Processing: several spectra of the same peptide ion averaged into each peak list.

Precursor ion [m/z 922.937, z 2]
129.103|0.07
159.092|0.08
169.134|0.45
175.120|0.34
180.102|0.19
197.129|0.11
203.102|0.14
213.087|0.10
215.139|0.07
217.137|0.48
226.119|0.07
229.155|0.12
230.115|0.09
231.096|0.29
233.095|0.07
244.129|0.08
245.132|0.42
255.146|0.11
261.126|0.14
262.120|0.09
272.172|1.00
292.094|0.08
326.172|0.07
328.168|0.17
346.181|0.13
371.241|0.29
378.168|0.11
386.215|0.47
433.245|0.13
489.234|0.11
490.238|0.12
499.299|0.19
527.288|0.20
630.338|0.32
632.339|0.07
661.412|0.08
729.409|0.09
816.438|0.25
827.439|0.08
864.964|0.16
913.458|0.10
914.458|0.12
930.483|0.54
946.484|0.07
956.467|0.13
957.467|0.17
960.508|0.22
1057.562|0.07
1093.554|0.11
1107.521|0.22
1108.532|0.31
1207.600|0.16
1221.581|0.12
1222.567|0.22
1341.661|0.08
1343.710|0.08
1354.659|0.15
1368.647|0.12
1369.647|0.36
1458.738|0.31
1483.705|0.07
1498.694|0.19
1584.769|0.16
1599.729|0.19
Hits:
1. LMTEFN[+15.9949]YNSVMQVPR	very strong
Modifications: oxidation on N6; Elemental formula: C80H125N21O25S2; Intensity explained: 39%; Taxon: Escherichia coli; Order not shown by the fragments: L1-M2, E4-N6
Fragment ions: 175.120 y1, 272.172 y2, 371.241 y3, 499.299 y4, 630.338 y5, 729.409 y6, 816.438 y7, 930.483 y8, 1093.554 y9, 245.132 b2, 346.181 b3, 255.146 y2-NH3, 913.458 y8-NH3, 328.168 b3-H2O, 217.137 a2, 378.168 internal TEF

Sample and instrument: The biological source of the sample is Escherichia coli. These are HCD spectra.